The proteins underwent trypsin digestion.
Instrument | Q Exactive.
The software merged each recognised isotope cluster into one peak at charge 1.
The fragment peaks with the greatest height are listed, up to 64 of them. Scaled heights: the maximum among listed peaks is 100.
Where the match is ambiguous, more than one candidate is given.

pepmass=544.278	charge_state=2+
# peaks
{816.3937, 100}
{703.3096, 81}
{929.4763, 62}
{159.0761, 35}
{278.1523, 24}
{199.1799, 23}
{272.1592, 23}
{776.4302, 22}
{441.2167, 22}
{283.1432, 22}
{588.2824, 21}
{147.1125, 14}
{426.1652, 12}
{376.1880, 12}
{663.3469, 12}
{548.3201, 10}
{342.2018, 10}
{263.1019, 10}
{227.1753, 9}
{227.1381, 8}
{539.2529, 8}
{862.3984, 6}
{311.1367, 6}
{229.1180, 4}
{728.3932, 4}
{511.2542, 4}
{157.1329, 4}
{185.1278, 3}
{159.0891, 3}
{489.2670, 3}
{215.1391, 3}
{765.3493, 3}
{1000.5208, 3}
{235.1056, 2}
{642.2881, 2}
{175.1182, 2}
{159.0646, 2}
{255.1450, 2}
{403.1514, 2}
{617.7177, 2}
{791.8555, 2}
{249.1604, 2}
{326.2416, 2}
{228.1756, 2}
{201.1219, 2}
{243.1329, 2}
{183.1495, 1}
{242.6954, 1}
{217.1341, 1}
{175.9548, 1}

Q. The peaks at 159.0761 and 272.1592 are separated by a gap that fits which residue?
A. The spacing comes out at 113.0831. That corresponds to leucine or isoleucine (L/I), residue mass 113.0841.

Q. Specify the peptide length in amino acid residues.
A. It contains 9 residues.

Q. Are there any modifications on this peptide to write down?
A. Modifications to report: none.

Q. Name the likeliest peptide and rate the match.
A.
1. SALLDFYMK	99%

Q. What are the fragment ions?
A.
  147.1125 y1
  157.1329 internal AL-CO
  159.0761 b2
  185.1278 internal AL
  199.1799 internal LL-CO
  201.1219 internal LD-CO
  227.1753 internal LL
  229.1180 internal LD
  235.1056 internal DF-CO
  263.1019 internal DF
  272.1592 b3
  278.1523 y2
  283.1432 internal FY-CO
  311.1367 internal FY
  342.2018 internal LLD
  376.1880 internal LDF
  426.1652 internal DFY
  441.2167 y3
  489.2670 internal LLDF
  588.2824 y4
  703.3096 y5
  816.3937 y6
  929.4763 y7
  1000.5208 y8

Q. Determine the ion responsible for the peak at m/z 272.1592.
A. That peak, m/z 272.1592, is b3: the first 3 residues (SAL), charge 1+.